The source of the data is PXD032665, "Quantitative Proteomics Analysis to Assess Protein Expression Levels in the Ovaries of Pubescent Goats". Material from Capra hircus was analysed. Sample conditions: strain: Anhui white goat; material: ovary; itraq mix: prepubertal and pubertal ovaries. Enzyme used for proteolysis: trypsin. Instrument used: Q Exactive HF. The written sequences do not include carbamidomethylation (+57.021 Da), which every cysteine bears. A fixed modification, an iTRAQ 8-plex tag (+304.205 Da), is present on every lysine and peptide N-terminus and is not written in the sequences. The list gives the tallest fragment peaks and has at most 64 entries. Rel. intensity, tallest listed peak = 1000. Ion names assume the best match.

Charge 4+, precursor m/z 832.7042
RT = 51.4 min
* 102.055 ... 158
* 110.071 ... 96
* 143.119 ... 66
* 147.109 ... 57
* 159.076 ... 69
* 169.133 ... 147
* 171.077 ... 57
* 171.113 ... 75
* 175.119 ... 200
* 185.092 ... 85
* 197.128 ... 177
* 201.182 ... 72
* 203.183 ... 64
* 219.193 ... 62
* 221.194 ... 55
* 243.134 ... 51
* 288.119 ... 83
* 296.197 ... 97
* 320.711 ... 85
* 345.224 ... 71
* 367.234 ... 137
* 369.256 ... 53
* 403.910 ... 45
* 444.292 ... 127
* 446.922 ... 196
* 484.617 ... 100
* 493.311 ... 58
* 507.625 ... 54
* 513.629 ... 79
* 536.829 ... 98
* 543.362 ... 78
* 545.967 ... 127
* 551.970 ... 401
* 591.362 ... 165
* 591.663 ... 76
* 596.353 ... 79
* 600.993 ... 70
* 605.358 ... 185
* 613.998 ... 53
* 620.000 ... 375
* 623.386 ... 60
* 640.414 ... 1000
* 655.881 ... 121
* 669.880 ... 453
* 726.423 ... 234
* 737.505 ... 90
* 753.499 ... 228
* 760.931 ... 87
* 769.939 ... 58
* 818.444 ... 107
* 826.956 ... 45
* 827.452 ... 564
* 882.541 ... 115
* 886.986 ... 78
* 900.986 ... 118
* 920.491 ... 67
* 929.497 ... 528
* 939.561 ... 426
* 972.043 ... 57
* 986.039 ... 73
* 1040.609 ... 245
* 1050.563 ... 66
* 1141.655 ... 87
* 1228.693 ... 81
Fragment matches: 102.06 is E immonium | 110.07 is H immonium | 143.12 is GL-CO internal | 159.08 is TG internal | 169.13 is PV-CO internal | 171.11 is GL internal | 175.12 is y(1)+ | 197.13 is PV internal | 243.13 is EL internal | 288.12 is TGE internal | 296.20 is PVV internal | 320.71 is y(6)++ | 345.22 is y(3)+ | 367.23 is PVVA internal | 369.26 is b(1)++ | 403.91 is b(5)+++ | 444.29 is y(4)+ | 446.92 is b(6)+++ | 484.62 is b(7)+++ | 493.31 is b(3)++ | 513.63 is b(8)+++ | 536.83 is b(4)++ | 543.36 is y(5)+ | 551.97 is b(9)+++ | 596.35 is b(5)-H2O++ | 600.99 is b(10)+++ | 605.36 is b(5)++ | 620.00 is b(11)+++ | 623.39 is y(6)-NH3+ | 640.41 is y(6)+ | 669.88 is b(6)++ | 726.42 is b(7)++ | 737.51 is b(1)+ | 753.50 is y(7)+ | 760.93 is b(8)-H2O++ | 769.94 is b(8)++ | 818.44 is b(9)-H2O++ | 827.45 is b(9)++ | 882.54 is y(8)+ | 900.99 is b(10)++ | 920.49 is b(11)-H2O++ | 929.50 is b(11)++ | 939.56 is y(9)+ | 986.04 is b(12)++ | 1040.61 is y(10)+ | 1050.56 is b(13)++ | 1141.66 is y(11)+ | 1228.69 is y(12)+
Match: KTFSHELSDFGLESTTGEIPVVAVR, 0.99
Calculated monoisotopic mass: 3326.7972 Da
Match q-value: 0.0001
Measured neutral mass: 3326.788 Da
Order not shown by the fragments: T2-F3, A23-V24